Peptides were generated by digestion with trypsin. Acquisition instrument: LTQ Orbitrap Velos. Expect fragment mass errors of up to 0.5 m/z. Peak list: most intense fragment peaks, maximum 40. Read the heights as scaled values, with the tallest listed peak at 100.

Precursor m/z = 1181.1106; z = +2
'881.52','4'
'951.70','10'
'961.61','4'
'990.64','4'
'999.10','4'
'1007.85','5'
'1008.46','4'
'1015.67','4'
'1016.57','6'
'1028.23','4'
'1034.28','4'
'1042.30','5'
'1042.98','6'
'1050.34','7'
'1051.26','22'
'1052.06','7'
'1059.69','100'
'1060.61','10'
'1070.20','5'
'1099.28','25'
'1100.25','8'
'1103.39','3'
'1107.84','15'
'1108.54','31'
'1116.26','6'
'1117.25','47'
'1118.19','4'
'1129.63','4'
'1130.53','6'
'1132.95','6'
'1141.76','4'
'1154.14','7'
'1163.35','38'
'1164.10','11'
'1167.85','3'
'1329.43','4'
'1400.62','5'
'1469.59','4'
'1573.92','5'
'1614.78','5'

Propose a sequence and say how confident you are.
{"KDSETGENIRQAASSLQQASLK": "very strong, 99%"}

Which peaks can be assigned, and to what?
y18++ = 951.70 | y9 = 961.61 | y20++ = 1059.69 | b21-H2O++ = 1099.28 | b21++ or y21-H2O++ = 1107.84 | y21++ = 1117.25 | b10 = 1130.53 | b12 = 1329.43 | b13 = 1400.62 | b14-H2O = 1469.59 | y15 = 1614.78

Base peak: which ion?
The peak at m/z 1059.69 is y20++: the last 20 residues (SETGENIRQAASSLQQASLK), charge 2+.

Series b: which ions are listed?
b10, b12 and b13.

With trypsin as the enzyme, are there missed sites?
Missed cleavage count: 2; located after K1 and R10.

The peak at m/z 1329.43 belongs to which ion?
m/z 1329.43 is identified as b12, representing the first 12 residues (KDSETGENIRQA), charge 1+.